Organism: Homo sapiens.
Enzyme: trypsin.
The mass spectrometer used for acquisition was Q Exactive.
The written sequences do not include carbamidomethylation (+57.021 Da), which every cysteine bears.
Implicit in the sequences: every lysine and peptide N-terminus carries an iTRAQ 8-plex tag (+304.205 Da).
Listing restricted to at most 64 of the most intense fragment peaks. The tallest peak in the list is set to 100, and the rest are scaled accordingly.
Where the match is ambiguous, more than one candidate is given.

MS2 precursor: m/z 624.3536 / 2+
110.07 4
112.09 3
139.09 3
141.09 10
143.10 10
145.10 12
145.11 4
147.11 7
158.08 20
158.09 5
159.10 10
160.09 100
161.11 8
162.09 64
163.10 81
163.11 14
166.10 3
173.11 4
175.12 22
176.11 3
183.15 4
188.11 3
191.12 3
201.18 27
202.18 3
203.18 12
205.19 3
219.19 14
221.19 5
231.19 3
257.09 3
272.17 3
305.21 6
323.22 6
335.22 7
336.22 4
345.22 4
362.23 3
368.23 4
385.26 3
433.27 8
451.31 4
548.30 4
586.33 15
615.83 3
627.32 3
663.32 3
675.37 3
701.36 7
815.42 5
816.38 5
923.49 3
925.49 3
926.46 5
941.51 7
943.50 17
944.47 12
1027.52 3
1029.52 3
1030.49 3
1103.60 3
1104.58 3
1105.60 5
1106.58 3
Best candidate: QNQVEVAR
Conf.: probable
PTMs: only the fixed ones
Intensity explained: 8%
Bonds covered: 4 of 7
Stretches of unproven order: N2-Q3, V4-E5, V6-A7
Annotation: 112.09 [immonium R-NH3], 158.09 [y1-NH3+], 175.12 [y1+], 345.22 [y3+], 433.27 [b1+], 615.83 [p-NH3++], 675.37 [b3+], 815.42 [y7+]
Likely also present: QDDGGSPIR, 2+, precursor 624.83. Ions: 385.26 [y3+], 548.30 [b2+], 586.33 [y6+], 663.32 [b3+], 701.36 [y7+], 816.38 [y8+]